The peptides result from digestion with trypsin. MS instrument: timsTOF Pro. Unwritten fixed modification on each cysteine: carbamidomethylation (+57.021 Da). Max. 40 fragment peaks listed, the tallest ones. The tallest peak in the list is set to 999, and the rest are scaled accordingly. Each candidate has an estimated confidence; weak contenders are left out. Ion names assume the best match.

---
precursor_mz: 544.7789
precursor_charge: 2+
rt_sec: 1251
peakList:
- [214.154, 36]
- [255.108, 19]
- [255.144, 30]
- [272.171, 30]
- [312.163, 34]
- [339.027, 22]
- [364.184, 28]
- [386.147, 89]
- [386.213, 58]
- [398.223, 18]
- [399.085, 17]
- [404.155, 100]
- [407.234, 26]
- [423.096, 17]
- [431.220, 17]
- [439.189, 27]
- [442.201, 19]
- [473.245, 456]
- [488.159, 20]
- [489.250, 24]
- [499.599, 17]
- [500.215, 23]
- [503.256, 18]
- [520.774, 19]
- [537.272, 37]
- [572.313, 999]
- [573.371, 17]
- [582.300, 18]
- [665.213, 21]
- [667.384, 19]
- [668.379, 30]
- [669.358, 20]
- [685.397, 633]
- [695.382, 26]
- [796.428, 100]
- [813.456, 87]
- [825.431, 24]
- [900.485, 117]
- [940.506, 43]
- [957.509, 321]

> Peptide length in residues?
A total of 11 residues.

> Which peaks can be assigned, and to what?
272.171: y2 +PR, 386.213: y4 +GG, 473.245: y5 +S, 572.313: y6 +V, 685.397: y7 +I, 813.456: y8 +Q, 407.234: y8++, 900.485: y9 +S, 957.509: y10 +G, 404.155: b4, 255.144: y2-NH3, 312.163: y3-NH3, 667.384: y7-H2O, 796.428: y8-NH3, 398.223: y8-H2O++, 386.147: b4-H2O, 500.215: b5-NH3

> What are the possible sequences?
MGSQIVSGGPR 99%

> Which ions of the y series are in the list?
y2, y4, y5, y6, y7, y8, y9 and y10.